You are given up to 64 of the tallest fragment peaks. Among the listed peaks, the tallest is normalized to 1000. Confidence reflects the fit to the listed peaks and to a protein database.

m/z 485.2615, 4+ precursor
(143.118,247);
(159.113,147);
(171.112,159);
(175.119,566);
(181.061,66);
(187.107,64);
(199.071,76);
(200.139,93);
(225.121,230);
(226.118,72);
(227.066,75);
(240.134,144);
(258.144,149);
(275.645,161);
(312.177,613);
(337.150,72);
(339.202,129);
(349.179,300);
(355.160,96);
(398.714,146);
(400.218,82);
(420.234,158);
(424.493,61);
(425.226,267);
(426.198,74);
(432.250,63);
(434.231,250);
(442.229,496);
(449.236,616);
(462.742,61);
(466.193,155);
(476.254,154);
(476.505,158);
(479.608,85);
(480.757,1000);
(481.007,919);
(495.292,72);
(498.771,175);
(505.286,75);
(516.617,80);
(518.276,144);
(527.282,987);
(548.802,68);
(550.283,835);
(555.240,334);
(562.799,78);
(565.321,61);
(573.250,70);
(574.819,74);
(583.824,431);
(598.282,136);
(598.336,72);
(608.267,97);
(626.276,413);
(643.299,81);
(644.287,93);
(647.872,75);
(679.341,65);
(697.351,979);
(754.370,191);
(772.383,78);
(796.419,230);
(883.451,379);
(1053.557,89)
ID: EDKEAAKLGLSVFTHHR (prob. 0.99)
Chemical formula: C85H136N26O26
Calculated monoisotopic mass: 1937.0119 Da
Intensity explained: 86%
Protein match: Multiple myeloma tumor-associated protein 2 (MMTAG2, Q9BU76)
Location: 136-152
Taxon: Homo sapiens
Order not fixed by the main ion series: E1-D2, K3-E4
Marked peaks:
- precursor-H2O^4, 480.757
- y9^2, 527.282
- y5, 697.351
- precursor-NH3^4, 481.007
- y4, 550.283
- y3, 449.236
- y2, 312.177
- y1, 175.119
- y7^2, 442.229
- y10^2, 583.824
- b6-H2O, 626.276
- y7, 883.451
- b5-H2O, 555.240
- y5^2, 349.179
- b8-H2O^2, 434.231
- internal LG-CO, 143.118
- y6, 796.419
- y3^2, 225.121
- b7-H2O, 754.370
- y8^2, 498.771
- y4^2, 275.645
- internal LG, 171.112
- internal KE, 258.144
- internal SV-CO, 159.113
- y6^2, 398.714
- y9-H2O^2, 518.276
- internal KE-H2O, 240.134
- b3-H2O, 355.160
- internal AK, 200.139
- b6, 644.287
- y9, 1053.557
- y13^3, 479.608
- internal KEAA, 400.218
- b7, 772.383
- b11-H2O^2, 562.799
- b2-H2O, 227.066
- y11^2, 647.872
- y10-H2O^2, 574.819
- b5, 573.250
- y5-H2O, 679.341
- internal SV, 187.107
- y11^3, 432.250
- b9-H2O^2, 462.742
- y15^3, 565.321

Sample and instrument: Sample organism: Homo sapiens. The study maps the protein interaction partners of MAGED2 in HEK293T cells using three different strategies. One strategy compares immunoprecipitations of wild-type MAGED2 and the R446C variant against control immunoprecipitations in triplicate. Conditions of this sample: strain: HEK293T; material: cells. Protein cleavage by trypsin. Fragmentation was carried out by HCD.